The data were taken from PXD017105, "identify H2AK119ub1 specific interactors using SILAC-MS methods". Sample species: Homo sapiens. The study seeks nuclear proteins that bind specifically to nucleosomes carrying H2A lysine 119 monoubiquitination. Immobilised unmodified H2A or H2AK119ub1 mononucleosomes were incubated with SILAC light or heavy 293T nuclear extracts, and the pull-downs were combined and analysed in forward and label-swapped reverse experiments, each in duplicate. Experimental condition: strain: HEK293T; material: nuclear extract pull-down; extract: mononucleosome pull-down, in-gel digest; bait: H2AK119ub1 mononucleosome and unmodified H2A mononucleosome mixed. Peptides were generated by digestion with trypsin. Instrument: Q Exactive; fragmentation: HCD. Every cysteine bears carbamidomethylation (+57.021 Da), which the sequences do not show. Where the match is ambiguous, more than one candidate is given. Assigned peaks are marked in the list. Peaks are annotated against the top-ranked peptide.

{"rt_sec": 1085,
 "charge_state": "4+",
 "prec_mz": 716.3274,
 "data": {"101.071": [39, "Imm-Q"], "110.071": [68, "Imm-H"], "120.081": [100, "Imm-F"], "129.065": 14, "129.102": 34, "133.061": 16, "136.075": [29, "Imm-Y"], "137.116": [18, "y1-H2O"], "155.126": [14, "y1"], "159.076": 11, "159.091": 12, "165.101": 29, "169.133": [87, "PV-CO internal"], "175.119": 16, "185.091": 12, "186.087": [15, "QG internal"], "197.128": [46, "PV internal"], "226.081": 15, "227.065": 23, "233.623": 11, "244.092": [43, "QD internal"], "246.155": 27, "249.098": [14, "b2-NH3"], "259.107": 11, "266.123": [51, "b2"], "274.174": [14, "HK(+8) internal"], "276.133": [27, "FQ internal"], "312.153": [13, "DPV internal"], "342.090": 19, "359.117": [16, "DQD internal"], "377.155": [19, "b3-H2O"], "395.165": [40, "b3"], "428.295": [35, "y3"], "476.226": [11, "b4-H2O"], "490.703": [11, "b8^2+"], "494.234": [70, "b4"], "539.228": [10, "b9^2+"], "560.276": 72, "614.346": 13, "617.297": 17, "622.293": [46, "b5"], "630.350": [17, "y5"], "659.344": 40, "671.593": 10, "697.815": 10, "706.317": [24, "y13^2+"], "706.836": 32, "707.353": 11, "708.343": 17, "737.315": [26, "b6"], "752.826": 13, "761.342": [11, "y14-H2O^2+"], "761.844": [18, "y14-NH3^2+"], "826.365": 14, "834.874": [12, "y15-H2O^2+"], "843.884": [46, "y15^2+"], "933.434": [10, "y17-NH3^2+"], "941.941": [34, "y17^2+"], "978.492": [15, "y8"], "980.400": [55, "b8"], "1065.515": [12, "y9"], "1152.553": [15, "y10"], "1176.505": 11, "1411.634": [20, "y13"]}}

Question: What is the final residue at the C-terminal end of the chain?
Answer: Lysine, K.

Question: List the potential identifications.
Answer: HQEVQDQDPVFQGSDSSGYQSDHK(+8)K(+8) - 0.99

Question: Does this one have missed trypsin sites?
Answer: Missed cleavages: none.

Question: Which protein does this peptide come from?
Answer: DNA-directed RNA polymerase I subunit RPA43 (POLR1F, Q3B726), residues 284 to 308.